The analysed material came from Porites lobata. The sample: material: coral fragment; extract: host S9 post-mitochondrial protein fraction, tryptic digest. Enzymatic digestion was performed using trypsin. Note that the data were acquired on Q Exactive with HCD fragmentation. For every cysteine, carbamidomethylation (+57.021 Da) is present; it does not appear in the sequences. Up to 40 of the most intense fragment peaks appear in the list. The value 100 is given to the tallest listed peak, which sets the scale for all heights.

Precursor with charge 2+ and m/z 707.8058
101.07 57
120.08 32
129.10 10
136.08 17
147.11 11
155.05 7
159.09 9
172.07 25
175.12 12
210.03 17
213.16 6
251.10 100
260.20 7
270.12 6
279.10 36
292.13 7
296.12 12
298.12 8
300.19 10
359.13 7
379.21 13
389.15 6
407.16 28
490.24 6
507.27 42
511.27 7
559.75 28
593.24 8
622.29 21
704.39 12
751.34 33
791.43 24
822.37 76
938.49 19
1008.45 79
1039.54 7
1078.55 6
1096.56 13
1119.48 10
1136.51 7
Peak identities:
* 175.12 = y(1)+ +R
* 379.21 = y(3)+ +GF
* 507.27 = y(4)+ +Q
* 622.29 = y(5)+ +D
* 751.34 = y(6)+ +E
* 822.37 = y(7)+ +A
* 1008.45 = y(8)+ +W
* 1136.51 = y(9)+ +Q
* 279.10 = b(2)+ +DY
* 407.16 = b(3)+ +Q
* 593.24 = b(4)+ +W
* 490.24 = y(4)-NH3+
* 1119.48 = y(9)-NH3+
* 559.75 = y(9)-H2O++
* 389.15 = b(3)-H2O+
* 251.10 = a(2)+
* 292.13 = internal YQ
* 101.07 = Imm-Q
* 120.08 = Imm-F
* 136.08 = Imm-Y
* 159.09 = Imm-W
Peptide candidates:
1. DYQWAEDQGFR: 99%
Modifications: none | Precursor mass error: +1.5 ppm | Matched intensity: 75% | Cleavages seen: 8 of 10 | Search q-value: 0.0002